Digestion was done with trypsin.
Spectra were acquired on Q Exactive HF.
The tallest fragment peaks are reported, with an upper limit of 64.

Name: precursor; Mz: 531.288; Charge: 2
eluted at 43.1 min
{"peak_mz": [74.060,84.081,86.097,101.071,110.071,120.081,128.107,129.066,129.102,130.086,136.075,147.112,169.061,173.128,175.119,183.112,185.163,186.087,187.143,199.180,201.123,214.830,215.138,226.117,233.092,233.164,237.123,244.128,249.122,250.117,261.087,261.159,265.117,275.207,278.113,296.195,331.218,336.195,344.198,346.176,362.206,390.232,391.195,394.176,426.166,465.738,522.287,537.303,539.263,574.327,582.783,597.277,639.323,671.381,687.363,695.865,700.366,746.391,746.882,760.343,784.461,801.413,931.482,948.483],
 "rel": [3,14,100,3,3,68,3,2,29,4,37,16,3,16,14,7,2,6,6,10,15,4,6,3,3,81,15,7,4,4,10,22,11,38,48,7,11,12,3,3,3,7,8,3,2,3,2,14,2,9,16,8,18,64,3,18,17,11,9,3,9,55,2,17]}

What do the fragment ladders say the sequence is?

Precursor neutral mass is 1060.561 Da (m/z 531.288, charge state 2+).

y ions: C-terminus first, starting mass water plus a proton (19.018):
y1 147.112: +128.094 = K
y2 275.207: +128.095 = K
y3 390.232: +115.025 = D
y4 537.303: +147.071 = F
y5 700.366: +163.063 = Y
y6 801.413: +101.047 = T
y7 948.483: +147.070 = F
Remainder from the last y ion to MH+: 113.09 = L/I

b fragments, read from the N-terminus, starting with one proton (1.007):
b2 261.159: +260.152 = a gap that fits F + L/I (order open)
b3 362.206: +101.047 = T

Matched to LFTYFDKK, 1060.559 Da calc. The steps do not tell L from I, so the letters chosen there are not shown by the ladders.

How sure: 99%
Peak annotations:
147.112,y1
275.207,y2
390.232,y3
537.303,y4
700.366,y5
801.413,y6
948.483,y7
261.159,b2
362.206,b3
129.102,y1-18
130.086,y1-17
465.738,y7-18(2+)
344.198,b3-18
233.164,a2
237.123,TY-28 internal
244.128,DK internal
249.122,FT internal
265.117,TY internal
391.195,FDK internal
426.166,YFD internal
74.060,Imm-T
84.081,Imm-K-17
86.097,Imm-L/I
120.081,Imm-F
136.075,Imm-Y